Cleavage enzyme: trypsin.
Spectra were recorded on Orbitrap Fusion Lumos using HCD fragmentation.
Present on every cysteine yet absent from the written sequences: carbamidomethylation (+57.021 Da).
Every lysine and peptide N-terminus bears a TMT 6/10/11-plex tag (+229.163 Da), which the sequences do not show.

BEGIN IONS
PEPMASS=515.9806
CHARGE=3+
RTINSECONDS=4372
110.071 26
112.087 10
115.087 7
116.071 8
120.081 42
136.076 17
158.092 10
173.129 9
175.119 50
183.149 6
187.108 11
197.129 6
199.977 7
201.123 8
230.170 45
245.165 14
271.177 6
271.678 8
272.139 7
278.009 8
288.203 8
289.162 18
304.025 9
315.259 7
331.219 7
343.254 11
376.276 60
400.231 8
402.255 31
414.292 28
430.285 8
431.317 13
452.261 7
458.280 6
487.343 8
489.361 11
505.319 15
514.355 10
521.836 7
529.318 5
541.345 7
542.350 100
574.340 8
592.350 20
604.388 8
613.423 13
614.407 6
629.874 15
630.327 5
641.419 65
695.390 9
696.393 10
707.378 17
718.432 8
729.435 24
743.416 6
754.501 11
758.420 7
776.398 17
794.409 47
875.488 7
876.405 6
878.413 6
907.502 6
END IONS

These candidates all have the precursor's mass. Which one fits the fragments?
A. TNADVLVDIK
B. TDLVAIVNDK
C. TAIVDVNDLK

Answer: C

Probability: 0.99
Peak identities: 376.276: y1, 489.361: y2, 604.388: y3, 718.432: y4, 331.219: b1, 402.255: b2, 614.407: b4, 729.435: b5, 487.343: a3, 230.170: tag ion
Another precursor seems to contribute: IAQVLSDSEK, 3+, precursor 516.64. Ions: 414.292: b2, 505.319: y2, 542.350: b3, 592.350: y3, 641.419: b4, 707.378: y4, 754.501: b5, 794.409: y5, 907.502: y6